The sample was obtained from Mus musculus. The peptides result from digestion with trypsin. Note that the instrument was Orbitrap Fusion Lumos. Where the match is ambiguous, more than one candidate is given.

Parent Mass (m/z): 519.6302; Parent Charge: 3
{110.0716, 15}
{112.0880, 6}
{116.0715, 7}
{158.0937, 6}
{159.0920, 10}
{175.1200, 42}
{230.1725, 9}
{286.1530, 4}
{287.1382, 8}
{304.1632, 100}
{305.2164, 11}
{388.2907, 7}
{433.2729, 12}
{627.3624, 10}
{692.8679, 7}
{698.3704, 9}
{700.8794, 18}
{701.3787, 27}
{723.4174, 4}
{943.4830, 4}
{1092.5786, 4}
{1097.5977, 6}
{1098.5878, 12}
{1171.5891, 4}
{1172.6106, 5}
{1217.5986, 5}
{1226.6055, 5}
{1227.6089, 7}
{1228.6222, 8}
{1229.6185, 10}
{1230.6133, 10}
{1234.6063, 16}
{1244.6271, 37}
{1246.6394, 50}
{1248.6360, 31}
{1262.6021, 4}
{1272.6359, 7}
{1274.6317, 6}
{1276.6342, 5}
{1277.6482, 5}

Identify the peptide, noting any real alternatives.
{"[TMTpro]-QSWK[TMTpro]DER": "90%"}

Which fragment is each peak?
y1+ 175.12
y2+ 304.16
b1+ 433.27
b5++ 627.36
y1-NH3+ 158.09
y2-H2O+ 286.15
y2-NH3+ 287.14
Imm-R-NH3 112.09
Imm-W 159.09
whole tag 305.22

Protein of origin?
Gamma-aminobutyric acid receptor subunit alpha-1 (Gabra1, P62812), residues 94 to 100; the same sequence is also encoded elsewhere (other genes: 2).

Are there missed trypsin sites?
1 in total, after K4.

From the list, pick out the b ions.
b1 and b5.